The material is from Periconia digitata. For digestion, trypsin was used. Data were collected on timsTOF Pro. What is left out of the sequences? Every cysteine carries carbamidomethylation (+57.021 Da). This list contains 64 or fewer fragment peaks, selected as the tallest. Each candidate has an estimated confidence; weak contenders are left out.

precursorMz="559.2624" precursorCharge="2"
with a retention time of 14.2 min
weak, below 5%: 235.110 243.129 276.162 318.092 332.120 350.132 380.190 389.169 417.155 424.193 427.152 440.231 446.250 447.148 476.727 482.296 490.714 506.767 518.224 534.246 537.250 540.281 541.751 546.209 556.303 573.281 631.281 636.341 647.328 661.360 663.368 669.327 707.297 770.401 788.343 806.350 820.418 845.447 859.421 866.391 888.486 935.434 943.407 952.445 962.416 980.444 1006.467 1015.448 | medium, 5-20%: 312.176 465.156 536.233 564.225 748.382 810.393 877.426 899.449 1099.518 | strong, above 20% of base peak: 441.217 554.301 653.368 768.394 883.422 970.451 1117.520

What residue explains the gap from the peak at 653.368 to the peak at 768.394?
Measured gap 115.026 versus residue mass 115.027: a match to aspartate (D).

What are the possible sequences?
FSDDVIEHR
Estimated confidence: very high
Also possible: none

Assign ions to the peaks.
ion	m/z
p	1117.520
y8	970.451
y7	883.422
y4	554.301
y6	768.394
y5	653.368
y3	441.217
b4	465.156
b5	564.225
a5	536.233
y2	312.176
y8-H2O	952.445
y8-H2O^2	476.727
int(SDD)	318.092
int(SDDV)	417.155
b3	350.132
y7-NH3	866.391
y5-NH3	636.341
int(IEH)	380.190
b8	943.407
b3-H2O	332.120
b4-H2O	447.148
b7-H2O	788.343
y3-NH3	424.193
b7	806.350

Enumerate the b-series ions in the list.
b3, b4, b5, b7 and b8.